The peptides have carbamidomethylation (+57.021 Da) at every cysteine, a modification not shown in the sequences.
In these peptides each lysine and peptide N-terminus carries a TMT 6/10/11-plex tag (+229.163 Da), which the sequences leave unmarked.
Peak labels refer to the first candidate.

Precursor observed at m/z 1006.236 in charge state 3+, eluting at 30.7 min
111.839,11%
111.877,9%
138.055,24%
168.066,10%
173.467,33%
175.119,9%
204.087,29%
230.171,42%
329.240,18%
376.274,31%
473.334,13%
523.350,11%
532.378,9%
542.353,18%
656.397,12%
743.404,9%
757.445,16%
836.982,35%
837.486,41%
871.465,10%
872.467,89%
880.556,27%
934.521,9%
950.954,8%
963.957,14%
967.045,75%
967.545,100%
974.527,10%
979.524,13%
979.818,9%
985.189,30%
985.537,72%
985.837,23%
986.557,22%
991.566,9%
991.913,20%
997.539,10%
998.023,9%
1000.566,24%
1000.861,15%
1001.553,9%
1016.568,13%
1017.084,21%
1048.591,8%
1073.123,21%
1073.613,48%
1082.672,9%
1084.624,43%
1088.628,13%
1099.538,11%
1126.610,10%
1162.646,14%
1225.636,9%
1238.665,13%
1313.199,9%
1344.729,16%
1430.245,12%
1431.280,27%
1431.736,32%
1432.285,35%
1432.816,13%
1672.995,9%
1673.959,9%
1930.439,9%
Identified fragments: y1 376.27, y8 1088.63, y14++ 836.98, y16++ 967.05, y17++ 1016.57, y18++ 1073.12, b1 329.24, b4 542.35, b6 656.40, b7 757.45, b8 872.47, b9 985.54, b10 1084.62, b12 1344.73, b9-H2O 967.55, b21-NH3++ 1126.61, parent-NH3+++ 1000.57, tag ion 230.17, y14++ 13C 837.49
First choice: VGGVGGTN(deam)LVPYPTATTISPRPFGAK - good, 90%
Monoisotopic mass: 3015.6799 Da
Intensity explained: 49%
Bond coverage: 10 of 25
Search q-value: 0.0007
Measured neutral mass: 3015.686 Da
Residues whose order the peaks leave open: G2-V4, P11-Y12, P13-I18, S19-A25

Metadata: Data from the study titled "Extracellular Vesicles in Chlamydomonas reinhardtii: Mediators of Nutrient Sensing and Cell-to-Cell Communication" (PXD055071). Sample from Chlamydomonas reinhardtii. Sample details: material: extracellular vesicles from culture medium. Peptides were produced with trypsin as the protease. MS/MS on Orbitrap Fusion, fragmentation by HCD.